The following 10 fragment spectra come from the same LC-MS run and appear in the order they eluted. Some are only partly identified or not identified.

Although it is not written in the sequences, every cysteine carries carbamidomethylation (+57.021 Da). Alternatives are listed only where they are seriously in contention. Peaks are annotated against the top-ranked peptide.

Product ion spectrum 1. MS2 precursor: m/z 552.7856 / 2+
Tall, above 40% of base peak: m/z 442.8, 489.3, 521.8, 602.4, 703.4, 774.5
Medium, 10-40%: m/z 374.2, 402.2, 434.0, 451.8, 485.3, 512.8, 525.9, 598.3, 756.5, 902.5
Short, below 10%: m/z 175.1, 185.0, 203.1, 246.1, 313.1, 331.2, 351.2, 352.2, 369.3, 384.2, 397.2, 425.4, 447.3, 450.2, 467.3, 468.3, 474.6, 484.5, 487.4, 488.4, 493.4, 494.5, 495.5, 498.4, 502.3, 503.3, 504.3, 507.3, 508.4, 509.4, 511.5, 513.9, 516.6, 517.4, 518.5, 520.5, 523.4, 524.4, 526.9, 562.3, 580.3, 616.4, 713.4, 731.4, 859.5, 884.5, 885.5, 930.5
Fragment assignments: no assignments
Interpretation: no confident match

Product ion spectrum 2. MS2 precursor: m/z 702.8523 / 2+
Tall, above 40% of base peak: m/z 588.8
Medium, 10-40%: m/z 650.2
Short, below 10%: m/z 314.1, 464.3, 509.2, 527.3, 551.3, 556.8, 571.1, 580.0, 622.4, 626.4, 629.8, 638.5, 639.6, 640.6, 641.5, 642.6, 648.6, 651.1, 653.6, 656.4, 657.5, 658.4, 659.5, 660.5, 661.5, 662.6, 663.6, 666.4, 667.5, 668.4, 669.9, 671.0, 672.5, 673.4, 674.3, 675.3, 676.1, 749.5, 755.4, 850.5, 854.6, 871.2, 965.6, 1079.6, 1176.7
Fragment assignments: y5 = 551.3; y6 +V = 650.2; y7 +V = 749.5; y9 +ST[+27.9949] = 965.6; y11 +PN = 1176.7; y11^2+ = 588.8; b5 = 527.3; y11-H2O^2+ = 580.0; y6 isotope = 651.1
Interpretation: VEPNST[+27.9949]VVSTSTR
Probability correct: 60%
Alternative assignments: VEPNS[+27.9949]TVVSTSTR (30%)
Positional isomers that this scan does not fully resolve.

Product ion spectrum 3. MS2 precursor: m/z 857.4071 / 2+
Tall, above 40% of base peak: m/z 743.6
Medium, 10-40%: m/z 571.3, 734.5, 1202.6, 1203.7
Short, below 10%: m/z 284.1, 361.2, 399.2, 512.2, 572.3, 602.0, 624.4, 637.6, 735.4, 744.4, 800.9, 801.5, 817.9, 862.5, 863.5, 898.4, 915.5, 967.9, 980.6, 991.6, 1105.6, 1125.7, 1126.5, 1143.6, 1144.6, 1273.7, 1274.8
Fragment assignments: y3 +GQ[+0.9840]R = 361.2; y5 +PI = 571.3; y6 +Y = 734.5; y7 +Q = 862.5; y10 +PNE = 1202.6; y10^2+ = 602.0; y11 +A = 1273.7; y11^2+ = 637.6; y13^2+ +PD = 743.6; y14^2+ +D = 800.9; b5 = 512.2; b9 = 980.6; b10 +Y = 1143.6; y5 isotope = 572.3; y6 isotope = 735.4; y7 isotope = 863.5; b10 isotope = 1144.6; y10 isotope = 1203.7; y11 isotope = 1274.8
Interpretation: IDPDAPNEQYPIGQ[+0.9840]R
Probability correct: 95%
Alternative assignments: none
Theoretical neutral mass: 1712.8006 Da
Intensity explained: 91%
Bonds covered: 8 of 14

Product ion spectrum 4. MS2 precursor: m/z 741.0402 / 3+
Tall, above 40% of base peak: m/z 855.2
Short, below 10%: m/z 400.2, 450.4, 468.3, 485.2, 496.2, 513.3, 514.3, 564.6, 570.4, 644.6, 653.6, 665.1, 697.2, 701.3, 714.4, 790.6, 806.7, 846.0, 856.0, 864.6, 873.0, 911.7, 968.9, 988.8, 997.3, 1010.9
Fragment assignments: y14^2+ = 806.7; y15^2+ +P = 855.2; y15^3+ = 570.4; y16^2+ +L = 911.7; y17^2+ +N[+0.9840] = 968.9; b5 = 513.3; b5-NH3 = 496.2; b5 isotope = 514.3
Interpretation: NLGN[+0.9840]LPPNICHPTFLGEQAK
Probability correct: 65%
Alternative assignments: N[+0.9840]LGNLPPNICHPTFLGEQAK (20%); NLGNLPPNICHPTFLGEQ[+0.9840]AK (5%)
Positional isomers that this scan does not fully resolve.

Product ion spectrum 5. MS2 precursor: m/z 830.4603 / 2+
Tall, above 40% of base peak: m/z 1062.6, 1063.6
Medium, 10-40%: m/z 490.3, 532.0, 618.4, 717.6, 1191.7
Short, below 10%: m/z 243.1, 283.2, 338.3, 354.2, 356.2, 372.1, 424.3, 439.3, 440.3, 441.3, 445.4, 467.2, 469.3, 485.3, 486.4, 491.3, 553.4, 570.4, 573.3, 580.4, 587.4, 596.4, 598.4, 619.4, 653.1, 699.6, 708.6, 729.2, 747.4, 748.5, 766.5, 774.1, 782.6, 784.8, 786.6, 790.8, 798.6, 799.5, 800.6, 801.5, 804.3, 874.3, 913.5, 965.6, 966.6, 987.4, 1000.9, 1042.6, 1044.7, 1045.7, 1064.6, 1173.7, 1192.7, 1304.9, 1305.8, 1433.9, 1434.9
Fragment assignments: no assignments
Interpretation: no reliable match

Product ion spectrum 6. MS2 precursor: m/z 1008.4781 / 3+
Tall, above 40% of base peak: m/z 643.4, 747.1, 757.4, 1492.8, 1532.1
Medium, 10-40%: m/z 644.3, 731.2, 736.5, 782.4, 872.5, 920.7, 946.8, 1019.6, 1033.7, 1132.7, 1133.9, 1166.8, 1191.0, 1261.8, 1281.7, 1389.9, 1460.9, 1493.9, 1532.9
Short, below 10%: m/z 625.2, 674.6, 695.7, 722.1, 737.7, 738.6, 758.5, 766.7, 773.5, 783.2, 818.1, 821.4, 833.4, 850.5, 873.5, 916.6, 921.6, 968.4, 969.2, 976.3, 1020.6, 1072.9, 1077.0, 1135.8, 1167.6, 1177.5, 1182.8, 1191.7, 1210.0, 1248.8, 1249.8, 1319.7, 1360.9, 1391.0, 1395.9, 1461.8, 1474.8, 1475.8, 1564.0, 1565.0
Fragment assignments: no assignments
Interpretation: unknown

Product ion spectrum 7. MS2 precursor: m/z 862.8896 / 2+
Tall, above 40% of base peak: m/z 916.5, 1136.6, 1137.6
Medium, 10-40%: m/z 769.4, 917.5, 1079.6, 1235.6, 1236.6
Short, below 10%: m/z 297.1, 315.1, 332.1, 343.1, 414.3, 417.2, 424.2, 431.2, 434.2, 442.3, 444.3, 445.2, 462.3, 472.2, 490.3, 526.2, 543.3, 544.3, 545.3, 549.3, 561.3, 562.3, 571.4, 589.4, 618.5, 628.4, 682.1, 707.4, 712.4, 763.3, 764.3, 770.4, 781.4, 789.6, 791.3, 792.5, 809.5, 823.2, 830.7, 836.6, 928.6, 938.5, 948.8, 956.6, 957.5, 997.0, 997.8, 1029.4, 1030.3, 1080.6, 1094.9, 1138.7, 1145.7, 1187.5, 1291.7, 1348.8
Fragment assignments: y3 +CVR = 434.2; y4 +D = 549.3; y5 +Y = 712.4; y6 +G = 769.4; y7 +F = 916.5; y8 +Y = 1079.6; y9 +G = 1136.6; y10 +V = 1235.6; b5 = 490.3; b6 +V = 589.4; b8 +GY = 809.5; b9 +F = 956.6; b12 +GYD = 1291.7; y3-NH3 = 417.2; b5-H2O = 472.2; b6-H2O = 571.4; b7-H2O = 628.4; b8-H2O = 791.3; b9-H2O = 938.5; a5 = 462.3; a6 = 561.3; y6 isotope = 770.4; y7 isotope = 917.5; b9 isotope = 957.5; y8 isotope = 1080.6; y9 isotope = 1137.6; y10 isotope = 1236.6
Interpretation: FN[+0.9840]GGLVGYFGYDCVR
Probability correct: 95%
Alternative assignments: none
Theoretical neutral mass: 1723.7664 Da
Intensity explained: 77%
Bonds covered: 8 of 14

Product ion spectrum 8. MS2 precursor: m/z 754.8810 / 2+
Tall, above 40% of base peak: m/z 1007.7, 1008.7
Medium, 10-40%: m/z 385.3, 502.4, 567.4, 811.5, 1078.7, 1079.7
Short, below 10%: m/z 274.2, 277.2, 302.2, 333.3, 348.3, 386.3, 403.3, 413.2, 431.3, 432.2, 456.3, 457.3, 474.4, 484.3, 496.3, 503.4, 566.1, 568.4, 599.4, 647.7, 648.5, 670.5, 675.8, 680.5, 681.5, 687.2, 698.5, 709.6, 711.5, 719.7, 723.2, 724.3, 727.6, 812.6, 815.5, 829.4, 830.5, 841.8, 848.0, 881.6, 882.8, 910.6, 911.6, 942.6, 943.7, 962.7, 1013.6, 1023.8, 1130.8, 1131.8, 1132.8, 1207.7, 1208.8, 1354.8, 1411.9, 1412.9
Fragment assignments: y3 +SAR = 333.3; y4 +Y = 496.3; y5 +A = 567.4; y6 +L = 680.5; y7 +M = 811.5; y8 +V = 910.6; y9 +P = 1007.7; y10 +A = 1078.7; y11 +E = 1207.7; y12 +F = 1354.8; y13 +G = 1411.9; b3 +PGF = 302.2; b4 +E = 431.3; b5 +A = 502.4; b7 +PV = 698.5; b8 +M = 829.4; b9 +L = 942.6; b10 +A = 1013.6; b4-H2O = 413.2; a3 = 274.2; a4 = 403.3; a5 = 474.4; b4 isotope = 432.2; b5 isotope = 503.4; y5 isotope = 568.4; y6 isotope = 681.5; y7 isotope = 812.6; b8 isotope = 830.5; y8 isotope = 911.6; b9 isotope = 943.7; y9 isotope = 1008.7; y10 isotope = 1079.7; y11 isotope = 1208.8; y13 isotope = 1412.9
Interpretation: PGFEAPVMLAYSAR
Probability correct: 99%
Alternative assignments: none
Theoretical neutral mass: 1507.7493 Da
Intensity explained: 79%
Bonds covered: 11 of 13

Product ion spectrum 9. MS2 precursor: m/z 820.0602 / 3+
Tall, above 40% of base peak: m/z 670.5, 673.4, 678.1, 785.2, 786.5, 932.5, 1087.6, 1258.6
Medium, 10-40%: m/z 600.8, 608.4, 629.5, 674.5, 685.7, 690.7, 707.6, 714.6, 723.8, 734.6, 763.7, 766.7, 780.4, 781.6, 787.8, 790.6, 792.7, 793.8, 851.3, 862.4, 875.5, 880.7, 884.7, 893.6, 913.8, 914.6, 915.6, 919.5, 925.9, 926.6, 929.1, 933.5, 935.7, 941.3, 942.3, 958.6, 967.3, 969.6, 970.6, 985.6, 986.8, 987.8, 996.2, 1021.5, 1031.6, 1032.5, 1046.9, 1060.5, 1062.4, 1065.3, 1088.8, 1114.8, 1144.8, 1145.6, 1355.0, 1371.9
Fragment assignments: y6 = 673.4; y7 +L = 786.5; y8 +E = 915.6; y10 +N[+0.9840]G = 1087.6; y11^2+ +L = 600.8; y15^2+ = 875.5; b5 = 608.4; b9 = 1145.6; b10 +L = 1258.6; b15^2+ = 893.6; y6 isotope = 674.5
Interpretation: SDYLETCYLLLN[+0.9840]GELPTAEQK
Probability correct: 98%
Alternative assignments: none
Theoretical neutral mass: 2457.1621 Da
Intensity explained: 25%
Bonds covered: 8 of 20

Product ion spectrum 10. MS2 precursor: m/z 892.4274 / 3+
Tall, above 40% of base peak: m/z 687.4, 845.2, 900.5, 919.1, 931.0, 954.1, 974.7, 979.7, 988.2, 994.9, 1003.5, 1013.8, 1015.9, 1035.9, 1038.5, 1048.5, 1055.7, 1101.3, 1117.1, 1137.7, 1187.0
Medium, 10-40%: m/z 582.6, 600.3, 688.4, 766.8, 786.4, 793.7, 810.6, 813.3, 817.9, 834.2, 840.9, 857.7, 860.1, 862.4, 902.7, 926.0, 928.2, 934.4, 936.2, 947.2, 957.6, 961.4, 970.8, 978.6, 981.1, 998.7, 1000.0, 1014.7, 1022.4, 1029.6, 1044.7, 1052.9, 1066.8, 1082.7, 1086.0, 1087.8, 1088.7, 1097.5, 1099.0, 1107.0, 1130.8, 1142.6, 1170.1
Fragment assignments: y4 = 600.3; y5 +S = 687.4; y6 +V = 786.4; y7 +N = 900.5; y8 +L = 1013.8; y9 +E = 1142.6; y17^2+ = 988.2; y18^2+ +I = 1044.7; y20^2+ +AT = 1130.8; b15^2+ = 766.8; b19^2+ = 994.9; b18-H2O^2+ = 936.2; y5 isotope = 688.4
Interpretation: ELDGATICIQAGTTTELNVSDYFR picked at isotope +1
Probability correct: 90%
Alternative assignments: none
Theoretical neutral mass: 2673.2592 Da
Intensity explained: 22%
Bonds covered: 9 of 23

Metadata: Proteolytic enzyme: trypsin. Fragments were measured at unit resolution, so match them within 0.5 m/z.